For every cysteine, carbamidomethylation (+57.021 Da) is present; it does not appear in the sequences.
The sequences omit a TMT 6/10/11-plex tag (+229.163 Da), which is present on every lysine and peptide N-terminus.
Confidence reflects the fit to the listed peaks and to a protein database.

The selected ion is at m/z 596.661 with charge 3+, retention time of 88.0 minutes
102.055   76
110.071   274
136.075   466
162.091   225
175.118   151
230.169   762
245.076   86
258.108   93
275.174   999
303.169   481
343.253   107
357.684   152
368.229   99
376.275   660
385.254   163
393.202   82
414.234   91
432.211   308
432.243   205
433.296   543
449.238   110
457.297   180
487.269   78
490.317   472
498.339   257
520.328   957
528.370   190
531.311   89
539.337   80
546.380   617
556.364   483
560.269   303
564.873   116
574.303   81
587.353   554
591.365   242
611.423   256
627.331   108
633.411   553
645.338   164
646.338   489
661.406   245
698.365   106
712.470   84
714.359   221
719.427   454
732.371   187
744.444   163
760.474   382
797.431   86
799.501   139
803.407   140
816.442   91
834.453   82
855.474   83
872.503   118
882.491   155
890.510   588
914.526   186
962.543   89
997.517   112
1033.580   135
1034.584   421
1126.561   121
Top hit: EQSASAADSTILPLR
Probability correct: 0.70
Other contenders: EQSASAADSTLLPLR (confidence 0.20)
The sequence fits with Ile and with Leu.
Observed mass: 1786.961 Da
Peak annotations, assuming the first: tag ion 230.169, y4+ 498.339, y5+ 611.423, b5-H2O+ 714.359, b5+ 732.371, y8+ 914.526, b4+ 645.338, y3+ 385.254, y1+ 175.118, b6+ 803.407, y7+ 799.501, b4-H2O+ 627.331, y3-NH3+ 368.229, y6+ 712.470, b3+ 574.303, b2+ 487.269, immonium E 102.055

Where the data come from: Organism of origin: Felis catus. Experimental condition: material: kidney cortex. Peptides were produced with trypsin as the protease. MS used: Orbitrap Fusion Lumos.